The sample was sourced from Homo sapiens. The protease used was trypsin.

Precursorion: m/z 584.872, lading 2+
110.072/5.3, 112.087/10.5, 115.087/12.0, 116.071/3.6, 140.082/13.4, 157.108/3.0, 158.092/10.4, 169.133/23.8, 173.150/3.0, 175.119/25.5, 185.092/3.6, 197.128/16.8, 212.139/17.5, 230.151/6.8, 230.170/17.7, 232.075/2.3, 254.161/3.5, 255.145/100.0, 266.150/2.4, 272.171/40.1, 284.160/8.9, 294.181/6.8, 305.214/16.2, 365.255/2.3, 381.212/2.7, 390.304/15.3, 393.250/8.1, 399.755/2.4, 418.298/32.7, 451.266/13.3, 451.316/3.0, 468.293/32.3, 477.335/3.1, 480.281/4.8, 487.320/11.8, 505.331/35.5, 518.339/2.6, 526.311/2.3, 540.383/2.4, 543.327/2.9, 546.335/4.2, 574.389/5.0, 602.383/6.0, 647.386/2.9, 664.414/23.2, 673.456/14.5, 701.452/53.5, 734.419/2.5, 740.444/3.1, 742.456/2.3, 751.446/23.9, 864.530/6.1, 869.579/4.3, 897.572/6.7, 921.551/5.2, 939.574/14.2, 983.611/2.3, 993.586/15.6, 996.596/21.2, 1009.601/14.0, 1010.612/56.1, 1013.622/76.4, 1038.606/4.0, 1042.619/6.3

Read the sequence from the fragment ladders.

The precursor has m/z 584.872 and charge 2+, which gives a neutral mass of 1167.729 Da.

From a start of water plus a proton (19.018), the y ions read from the C-terminal end:
y1 175.119: +156.101 = R
y2 272.171: +97.052 = P
y4 468.293: +196.122 = tentatively P + V, order unknown
y6 664.414: +196.121 = tentatively P + V, order unknown
y7 751.446: +87.032 = S
Mass difference, last y ion to MH+: 417.29 = L/I with the terminal +304.21

The b-ion series, read from the N-terminus, with a start of 1.007 (one proton):
b1 418.298: +417.291 = L/I with the terminal +304.21
b2 505.331: +87.033 = S
b3 602.383: +97.052 = P
b4 701.452: +99.069 = V
b6 897.572: +196.120 = tentatively P + V, order unknown
From the final b ion to the full peptide (MH+, water subtracted): 253.15 = tentatively P + R, order unknown

Sequence with mass gaps: [TMTpro]-LSPV<gap 196.120>PR. Each L may be isoleucine.

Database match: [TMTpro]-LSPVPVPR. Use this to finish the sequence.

196.120: PV, 196.121 by calculation
The peptide's calculated mass is 1167.730 Da.

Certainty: firm
Fragment ions: 175.12: y1 +R | 272.17: y2 +P | 468.29: y4 +PV | 664.41: y6 +PV | 751.45: y7 +S | 418.30: b1 +[TMTpro]-L | 505.33: b2 +S | 602.38: b3 +P | 701.45: b4 +V | 897.57: b6 +PV | 157.11: y1-18 | 158.09: y1-17 | 254.16: y2-18 | 255.15: y2-17 | 451.27: y4-17 | 647.39: y6-17 | 734.42: y7-17 | 487.32: b2-18 | 390.30: a1 | 477.34: a2 | 574.39: a3 | 673.46: a4 | 869.58: a6 | 169.13: internal PV-28 | 185.09: internal SP | 197.13: internal PV | 266.15: internal SPV-18 | 284.16: internal SPV | 294.18: internal PVP | 381.21: internal SPVP | 393.25: internal PVPV | 112.09: R-17 immonium | 305.21: cleaved tag